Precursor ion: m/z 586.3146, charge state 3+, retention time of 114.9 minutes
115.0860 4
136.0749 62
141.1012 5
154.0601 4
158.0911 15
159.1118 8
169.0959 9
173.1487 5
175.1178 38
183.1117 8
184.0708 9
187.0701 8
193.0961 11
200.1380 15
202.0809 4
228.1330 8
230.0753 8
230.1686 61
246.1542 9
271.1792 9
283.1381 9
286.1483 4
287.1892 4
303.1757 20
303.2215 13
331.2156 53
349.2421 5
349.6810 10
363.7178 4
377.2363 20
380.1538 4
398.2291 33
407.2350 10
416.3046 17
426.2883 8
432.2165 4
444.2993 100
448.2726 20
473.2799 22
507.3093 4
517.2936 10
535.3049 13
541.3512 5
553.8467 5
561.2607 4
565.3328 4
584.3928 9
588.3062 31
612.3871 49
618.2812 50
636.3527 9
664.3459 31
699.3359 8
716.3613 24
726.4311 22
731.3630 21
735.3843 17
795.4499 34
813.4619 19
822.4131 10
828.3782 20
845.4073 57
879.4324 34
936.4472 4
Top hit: [TMT6plex]-TLPANSVNLGEEQR
Estimated probability: 99%
Mods: a TMT 6/10/11-plex tag on the N-terminus | Molecular formula: C71[13C]4H126N21[15N]O26 | Monoisotopic mass: 1755.9318 Da | Mass error: -5.6 ppm | Intensity explained: 60% | Bond coverage: 13 of 13 | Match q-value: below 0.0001 | Protein: Ankyrin repeat domain-containing protein 1 (Ankrd1, Q8R560)
Fragment matches: 444.2993 b2, 230.1686 intact tag, 845.4073 y7, 331.2156 b1, 618.2812 y5, 612.3871 b4, 175.1178 y1, 795.4499 b6-H2O, 726.4311 b5, 731.3630 y6, 828.3782 y7-NH3, 303.1757 y2, 813.4619 b6, 416.3046 a2, 200.1380 internal NL-CO, 158.0911 y1-NH3, 303.2215 a1, 184.0708 internal NS-H2O, 283.1381 internal PAN, 584.3928 a4, 169.0959 internal PA, 426.2883 b2-H2O, 187.0701 internal GE, 228.1330 internal NL, 141.1012 internal PA-CO, 541.3512 b3, 432.2165 y3, 286.1483 y2-NH3, 561.2607 y4, 202.0809 internal NS
Probably mixed in: [TMT6plex]-FASEASGYQDNIAR (3+, m/z 586.62): 246.1542 y2, 448.2726 b2, 473.2799 y4, 535.3049 b3, 588.3062 y5, 664.3459 b4, 716.3613 y6, 735.3843 b5, 822.4131 b6, 879.4324 b7, 936.4472 y8

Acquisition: Organisms in this study: Mus musculus and Rattus norvegicus. The protease here was trypsin. The experiment used Q Exactive HF as its mass spectrometer.